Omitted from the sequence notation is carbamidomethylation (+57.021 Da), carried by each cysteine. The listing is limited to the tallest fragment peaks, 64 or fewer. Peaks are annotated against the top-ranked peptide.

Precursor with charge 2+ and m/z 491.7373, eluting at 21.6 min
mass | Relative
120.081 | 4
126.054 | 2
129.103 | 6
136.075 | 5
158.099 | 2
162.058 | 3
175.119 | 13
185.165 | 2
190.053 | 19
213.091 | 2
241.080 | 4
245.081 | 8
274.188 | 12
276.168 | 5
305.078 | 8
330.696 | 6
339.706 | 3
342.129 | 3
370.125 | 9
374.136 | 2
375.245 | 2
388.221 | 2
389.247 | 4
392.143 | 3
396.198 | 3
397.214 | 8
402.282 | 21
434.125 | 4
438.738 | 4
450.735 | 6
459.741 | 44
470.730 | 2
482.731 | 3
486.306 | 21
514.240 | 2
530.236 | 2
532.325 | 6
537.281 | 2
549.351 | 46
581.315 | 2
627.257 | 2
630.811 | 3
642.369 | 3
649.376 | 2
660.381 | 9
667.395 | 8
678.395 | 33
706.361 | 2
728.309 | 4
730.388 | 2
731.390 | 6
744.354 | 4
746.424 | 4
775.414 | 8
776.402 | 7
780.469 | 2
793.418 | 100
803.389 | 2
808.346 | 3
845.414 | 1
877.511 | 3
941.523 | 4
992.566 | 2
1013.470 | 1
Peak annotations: 120.081 -> immonium F; 162.058 -> a1+; 175.119 -> y1+; 190.053 -> b1+; 241.080 -> b2-CH4SO+; 274.188 -> y2+; 276.168 -> FK internal; 305.078 -> b2+; 330.696 -> y5-H2O++; 339.706 -> y5++; 370.125 -> b3-CH4SO+; 374.136 -> DEF-H2O internal; 392.143 -> DEF internal; 397.214 -> y6++; 402.282 -> y3+; 434.125 -> b3+; 459.741 -> precursor-CH4SO++; 482.731 -> precursor-H2O++; 532.325 -> y4-NH3+; 549.351 -> y4+; 660.381 -> y5-H2O+; 678.395 -> y5+; 744.354 -> b6-CH4SO+; 775.414 -> y6-H2O+; 776.402 -> y6-NH3+; 793.418 -> y6+; 808.346 -> b6+
Peptide call: (ac)-M(ox)DEFKVR
How sure: very high, 99%
Modified residues: acetylation on the N-terminus and oxidation on M1; Molecular formula: C42H67N11O14S; Precursor mass error: +1.1 ppm; Share of listed intensity explained: 74%; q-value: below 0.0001

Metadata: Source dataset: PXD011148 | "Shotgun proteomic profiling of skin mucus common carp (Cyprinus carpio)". The biological material was derived from Cyprinus carpio. Recorded for this sample: material: skin mucus; treatment: Ichthyophthirius multifiliis exposure by cohabitation; time: 9 days post-exposure; group: exposed 9 days. Enzymatic digestion was performed using trypsin. Instrument used: TripleTOF 5600.